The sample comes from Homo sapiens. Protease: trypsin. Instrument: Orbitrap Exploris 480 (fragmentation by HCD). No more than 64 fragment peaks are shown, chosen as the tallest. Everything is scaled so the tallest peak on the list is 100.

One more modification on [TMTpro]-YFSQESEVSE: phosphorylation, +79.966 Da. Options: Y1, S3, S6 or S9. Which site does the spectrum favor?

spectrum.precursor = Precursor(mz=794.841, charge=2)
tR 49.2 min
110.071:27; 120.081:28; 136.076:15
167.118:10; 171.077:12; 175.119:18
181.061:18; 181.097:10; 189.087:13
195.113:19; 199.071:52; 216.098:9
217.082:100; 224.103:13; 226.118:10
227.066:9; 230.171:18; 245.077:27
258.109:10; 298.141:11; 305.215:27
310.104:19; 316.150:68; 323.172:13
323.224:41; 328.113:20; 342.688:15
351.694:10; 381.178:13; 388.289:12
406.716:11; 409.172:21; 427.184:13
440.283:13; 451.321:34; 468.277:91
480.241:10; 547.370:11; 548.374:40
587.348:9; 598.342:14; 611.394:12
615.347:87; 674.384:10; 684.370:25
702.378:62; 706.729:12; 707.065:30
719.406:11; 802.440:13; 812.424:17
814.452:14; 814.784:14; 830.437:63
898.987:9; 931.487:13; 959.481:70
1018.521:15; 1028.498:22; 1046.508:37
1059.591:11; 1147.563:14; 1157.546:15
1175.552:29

The signal assigned to b6 at 1046.508 and b7 at 1175.552 is compatible with S9 and not with S6. b3 at 702.378, b4 at 830.437 and b5 at 959.481 can be explained by S9 but not by S3. Looking at b1 at 468.277, b2 at 615.347 and b5 at 959.481, the match is with S9, not with Y1. It sits on S9: [TMTpro]-YFSQESEVS[Phospho]E.

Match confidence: near certain
Fragment matches:
468.277 → b1
615.347 → b2
702.378 → b3
830.437 → b4
959.481 → b5
1046.508 → b6
1175.552 → b7
217.082 → y2-H3PO4
316.150 → y3-H3PO4
684.370 → b3-H2O
812.424 → b4-H2O
1028.498 → b6-H2O
1157.546 → b7-H2O
440.283 → a1
587.348 → a2
674.384 → a3
802.440 → a4
931.487 → a5
1018.521 → a6
1147.563 → a7
216.098 → int SQ
258.109 → int QE
120.081 → imm. F
136.076 → imm. Y
305.215 → whole tag